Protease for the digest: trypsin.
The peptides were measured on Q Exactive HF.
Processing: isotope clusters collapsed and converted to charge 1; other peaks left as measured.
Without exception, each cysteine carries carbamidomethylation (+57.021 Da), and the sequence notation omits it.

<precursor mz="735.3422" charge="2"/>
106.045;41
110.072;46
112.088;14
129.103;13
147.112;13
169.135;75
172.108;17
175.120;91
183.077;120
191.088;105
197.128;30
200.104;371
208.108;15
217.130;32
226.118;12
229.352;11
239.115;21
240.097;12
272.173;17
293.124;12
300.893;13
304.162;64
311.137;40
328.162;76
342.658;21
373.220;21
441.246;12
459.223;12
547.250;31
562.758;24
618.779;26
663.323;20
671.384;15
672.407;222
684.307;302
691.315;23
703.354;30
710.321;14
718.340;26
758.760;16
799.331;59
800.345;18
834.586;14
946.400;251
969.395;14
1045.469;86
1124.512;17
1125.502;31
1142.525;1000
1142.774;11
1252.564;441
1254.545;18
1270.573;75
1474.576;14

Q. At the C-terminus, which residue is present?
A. Arginine, R.

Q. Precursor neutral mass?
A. 1468.670 Da, the result of (m/z minus 1.00728) times 2.

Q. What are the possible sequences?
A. AQQPVFDHNEER, probability 99%

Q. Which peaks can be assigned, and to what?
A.
110.072 → immonium H
112.088 → immonium R-NH3
169.135 → int. PV-CO
172.108 → a2
175.120 → y1
183.077 → b2-NH3
197.128 → int. PV
200.104 → b2
226.118 → int. QP
304.162 → y2
311.137 → b3-NH3
328.162 → b3
459.223 → int. PVFD
547.250 → y4
562.758 → y9-H2O 2+
684.307 → y5
691.315 → y11-NH3 2+
799.331 → y6
946.400 → y7
1045.469 → y8
1124.512 → y9-H2O
1125.502 → y9-NH3
1142.525 → y9
1252.564 → y10-H2O
1270.573 → y10

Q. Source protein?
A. Peptide deformylase (def1, A0ABY3YYM1), residues 2 to 13.

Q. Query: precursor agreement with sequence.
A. m/z (calc) = 735.3420; error = +0.2 ppm.

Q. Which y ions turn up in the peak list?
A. y1, y2, y4, y5, y6, y7, y8, y9 and y10.